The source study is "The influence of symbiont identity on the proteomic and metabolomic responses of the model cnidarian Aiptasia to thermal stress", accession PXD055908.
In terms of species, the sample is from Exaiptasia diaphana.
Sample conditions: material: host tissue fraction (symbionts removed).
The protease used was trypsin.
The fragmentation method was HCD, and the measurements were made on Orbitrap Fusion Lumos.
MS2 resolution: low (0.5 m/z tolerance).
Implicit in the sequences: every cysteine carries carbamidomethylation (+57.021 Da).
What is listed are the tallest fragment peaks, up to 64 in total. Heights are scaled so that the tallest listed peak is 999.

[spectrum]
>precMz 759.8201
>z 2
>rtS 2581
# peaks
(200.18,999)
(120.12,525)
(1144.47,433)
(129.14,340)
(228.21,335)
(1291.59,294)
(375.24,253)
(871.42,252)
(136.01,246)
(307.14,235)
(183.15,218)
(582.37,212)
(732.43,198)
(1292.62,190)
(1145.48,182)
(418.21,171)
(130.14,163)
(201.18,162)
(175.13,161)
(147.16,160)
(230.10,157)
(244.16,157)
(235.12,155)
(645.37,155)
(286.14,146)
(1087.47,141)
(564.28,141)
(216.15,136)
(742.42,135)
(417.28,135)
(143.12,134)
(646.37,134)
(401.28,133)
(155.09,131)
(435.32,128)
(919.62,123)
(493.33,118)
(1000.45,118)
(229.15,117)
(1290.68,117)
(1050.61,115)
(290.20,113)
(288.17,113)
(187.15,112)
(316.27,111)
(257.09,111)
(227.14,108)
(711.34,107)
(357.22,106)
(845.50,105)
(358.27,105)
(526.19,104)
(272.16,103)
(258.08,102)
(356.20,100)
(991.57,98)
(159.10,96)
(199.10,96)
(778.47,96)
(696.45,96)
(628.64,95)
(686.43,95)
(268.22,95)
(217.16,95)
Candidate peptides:
* NLFGSECEFQCK [99%]
PTMs: only the fixed ones
Elemental formula: C64H95N17O22S2
Monoisotopic mass: 1517.6279 Da
Error: -1.5 ppm
Intensity explained: 51%
Bond coverage: 10 of 11
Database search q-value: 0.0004
Order not shown by the fragments: N1-L2
Peak annotations: a2+ 200.18, immonium F 120.12, y9+ 1144.47, y1-H2O+ 129.14, b2+ 228.21, y10+ 1291.59, b3+ 375.24, y6+ 871.42, y2+ 307.14, y4+ 582.37, y10+ isotope 1292.62, y9+ isotope 1145.48, y3-NH3+ 418.21, y1+ 147.16, y8+ 1087.47, y4-H2O+ 564.28, y3-H2O+ 417.28, y3+ 435.32, y7+ 1000.45, y2-NH3+ 290.20, y5+ 711.34, b3-H2O+ 357.22